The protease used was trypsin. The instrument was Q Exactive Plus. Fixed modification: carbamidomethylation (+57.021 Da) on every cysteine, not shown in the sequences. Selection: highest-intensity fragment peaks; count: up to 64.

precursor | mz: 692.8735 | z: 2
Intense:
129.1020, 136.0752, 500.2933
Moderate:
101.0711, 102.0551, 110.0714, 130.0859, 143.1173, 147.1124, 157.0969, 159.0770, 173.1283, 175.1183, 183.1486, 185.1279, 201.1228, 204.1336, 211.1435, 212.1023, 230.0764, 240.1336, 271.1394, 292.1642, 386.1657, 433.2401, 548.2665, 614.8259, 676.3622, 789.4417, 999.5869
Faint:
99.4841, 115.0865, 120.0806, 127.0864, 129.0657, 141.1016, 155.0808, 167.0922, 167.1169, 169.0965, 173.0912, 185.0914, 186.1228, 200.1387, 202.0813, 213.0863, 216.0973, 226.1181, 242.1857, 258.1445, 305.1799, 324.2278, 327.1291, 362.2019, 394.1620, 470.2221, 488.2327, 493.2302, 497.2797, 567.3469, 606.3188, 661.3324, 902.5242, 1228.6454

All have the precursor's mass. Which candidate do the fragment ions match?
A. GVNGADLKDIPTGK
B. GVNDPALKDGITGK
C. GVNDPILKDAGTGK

Candidate C, GVNDPILKDAGTGK.

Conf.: firm, 99%
Fragment annotation:
internal AG-CO 101.0711
internal AG 129.0657
a2 129.1020
y1-NH3 130.0859
y1 147.1124
b2 157.0969
internal GT 159.0770
internal PI-CO 183.1486
internal DP-CO 185.0914
y2-H2O 186.1228
internal ND-CO 202.0813
y2 204.1336
internal PI 211.1435
internal DP 213.0863
internal GTG 216.0973
internal ND 230.0764
internal LK 242.1857
b3 271.1394
y3 305.1799
internal PIL 324.2278
internal NDP 327.1291
y4 362.2019
b4 386.1657
y5 433.2401
y10(2+) 500.2933
y6 548.2665
internal PILKD 567.3469
y12-NH3(2+) 606.3188
y12(2+) 614.8259
y7 676.3622
y8 789.4417
y9 902.5242
y10 999.5869
y12 1228.6454